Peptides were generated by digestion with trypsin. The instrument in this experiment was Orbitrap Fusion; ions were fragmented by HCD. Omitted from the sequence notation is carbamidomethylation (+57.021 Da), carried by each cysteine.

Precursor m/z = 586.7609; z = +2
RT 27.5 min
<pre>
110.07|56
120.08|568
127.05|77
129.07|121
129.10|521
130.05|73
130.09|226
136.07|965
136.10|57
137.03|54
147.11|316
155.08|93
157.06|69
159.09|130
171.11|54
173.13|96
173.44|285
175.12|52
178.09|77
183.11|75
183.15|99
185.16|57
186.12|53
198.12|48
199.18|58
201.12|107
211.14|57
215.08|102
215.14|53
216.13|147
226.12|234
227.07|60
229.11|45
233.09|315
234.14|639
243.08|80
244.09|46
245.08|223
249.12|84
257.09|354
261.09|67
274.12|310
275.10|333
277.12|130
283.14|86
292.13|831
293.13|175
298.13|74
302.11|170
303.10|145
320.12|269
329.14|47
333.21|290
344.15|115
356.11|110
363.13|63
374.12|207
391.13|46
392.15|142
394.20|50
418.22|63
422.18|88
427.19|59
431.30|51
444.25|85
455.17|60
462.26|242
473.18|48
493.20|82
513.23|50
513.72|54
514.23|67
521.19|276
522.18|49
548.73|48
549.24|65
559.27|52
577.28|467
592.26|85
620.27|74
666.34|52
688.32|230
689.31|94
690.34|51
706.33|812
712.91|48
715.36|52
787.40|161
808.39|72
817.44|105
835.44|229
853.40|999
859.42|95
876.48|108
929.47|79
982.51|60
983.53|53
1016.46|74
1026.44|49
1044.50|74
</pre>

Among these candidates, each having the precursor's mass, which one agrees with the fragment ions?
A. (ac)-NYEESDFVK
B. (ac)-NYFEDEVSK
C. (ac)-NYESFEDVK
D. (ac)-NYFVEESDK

B. Matching b and y ions: 5 for A, 10 for B, 5 for C and 6 for D.

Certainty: fairly high
Explained peaks: 120.08 [immonium F], 129.07 [a_1], 129.10 [y_1-H2O], 130.09 [y_1-NH3], 136.07 [immonium Y], 147.11 [y_1], 157.06 [b_1], 216.13 [y_2-H2O], 227.07 [internal ED-H2O], 234.14 [y_2], 245.08 [internal ED], 249.12 [internal FE-CO], 277.12 [internal FE], 292.13 [a_2], 302.11 [b_2-H2O], 303.10 [b_2-NH3], 320.12 [b_2], 333.21 [y_3], 344.15 [internal DEV], 356.11 [internal EDE-H2O], 374.12 [internal EDE], 392.15 [internal FED], 444.25 [y_4-H2O], 462.26 [y_4], 521.19 [internal FEDE], 559.27 [y_5-H2O], 577.28 [y_5], 688.32 [y_6-H2O], 706.33 [y_6], 853.40 [y_7], 1016.46 [y_8]